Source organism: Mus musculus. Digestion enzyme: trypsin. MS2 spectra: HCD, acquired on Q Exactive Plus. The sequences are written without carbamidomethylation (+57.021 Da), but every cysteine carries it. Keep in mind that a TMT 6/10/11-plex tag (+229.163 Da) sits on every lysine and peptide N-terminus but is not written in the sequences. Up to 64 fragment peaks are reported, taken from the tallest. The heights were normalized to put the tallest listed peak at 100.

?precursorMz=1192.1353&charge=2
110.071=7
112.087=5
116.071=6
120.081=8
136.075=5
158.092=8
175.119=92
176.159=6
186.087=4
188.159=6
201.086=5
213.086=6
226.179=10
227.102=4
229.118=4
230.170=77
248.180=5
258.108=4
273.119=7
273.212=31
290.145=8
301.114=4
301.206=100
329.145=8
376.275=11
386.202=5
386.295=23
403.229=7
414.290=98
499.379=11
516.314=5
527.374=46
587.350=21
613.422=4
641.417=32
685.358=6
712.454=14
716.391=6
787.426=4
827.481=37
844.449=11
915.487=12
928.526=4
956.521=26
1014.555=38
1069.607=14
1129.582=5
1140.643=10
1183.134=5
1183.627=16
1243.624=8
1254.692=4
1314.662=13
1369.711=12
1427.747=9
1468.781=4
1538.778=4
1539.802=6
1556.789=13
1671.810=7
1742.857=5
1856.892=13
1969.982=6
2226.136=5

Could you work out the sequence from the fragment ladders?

The precursor, m/z 1192.1353 with charge state 2+, has neutral mass 2382.256 Da.

Stepping through the y ions from the C-terminus, beginning from water plus a proton (19.018):
y1 175.119: +156.101 = R
y2 290.145: +115.026 = D
y3 403.229: +113.084 = L/I
y4 516.314: +113.085 = L/I
y5 587.350: +71.036 = A
y6 716.391: +129.041 = E
y7 787.426: +71.035 = A
y8 844.449: +57.023 = G
y9 915.487: +71.038 = A
y10 1014.555: +99.068 = V
y11 1129.582: +115.027 = D
y12 1243.624: +114.042 = N
y13 1314.662: +71.038 = A
y14 1427.747: +113.085 = L/I
y15 1556.789: +129.042 = E
y16 1671.810: +115.021 = D
y17 1742.857: +71.047 = A
y18 1856.892: +114.035 = N
y19 1969.982: +113.090 = L/I
Going from the last y ion to the whole peptide (MH+): 413.28 = a gap consistent with A + L/I, after taking off the terminal +229.16

b series (read from the N-terminus; start 1.007, a proton):
b1 301.206: +300.199 = A with the terminal +229.16
b2 414.290: +113.084 = L/I
b3 527.374: +113.084 = L/I
b4 641.417: +114.043 = N
b5 712.454: +71.037 = A
b6 827.481: +115.027 = D
b7 956.521: +129.040 = E
b8 1069.607: +113.086 = L/I
b9 1140.643: +71.036 = A
b10 1254.692: +114.049 = N
b11 1369.711: +115.019 = D
b12 1468.781: +99.070 = V

For the matched peptide, ALINADELANDVAGAEALLDR, the calculated mass is 2382.259 Da. The steps do not tell L from I, so the letters chosen there are not shown by the ladders.

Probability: 0.99
Annotation: 112.087 [Imm-R-NH3]; 158.092 [y1-NH3]; 175.119 [y1]; 186.087 [int. NA]; 201.086 [int. AE]; 229.118 [int. LD]; 230.170 [cleaved tag]; 258.108 [int. GAE]; 273.119 [y2-NH3]; 273.212 [a1]; 290.145 [y2]; 301.114 [int. NAD]; 301.206 [b1]; 329.145 [int. NDV]; 386.202 [y3-NH3]; 386.295 [a2]; 403.229 [y3]; 414.290 [b2]; 499.379 [a3]; 516.314 [y4]; 527.374 [b3]; 587.350 [y5]; 613.422 [a4]; 641.417 [b4]; 712.454 [b5]; 716.391 [y6]; 787.426 [y7]; 827.481 [b6]; 844.449 [y8]; 915.487 [y9]; 928.526 [a7]; 956.521 [b7]; 1014.555 [y10]; 1069.607 [b8]; 1129.582 [y11]; 1140.643 [b9]; 1183.134 [prec-H2O++]; 1183.627 [prec-NH3++]; 1243.624 [y12]; 1254.692 [b10]; 1314.662 [y13]; 1369.711 [b11]; 1427.747 [y14]; 1468.781 [b12]; 1538.778 [y15-H2O]; 1556.789 [y15]; 1671.810 [y16]; 1742.857 [y17]; 1856.892 [y18]; 1969.982 [y19]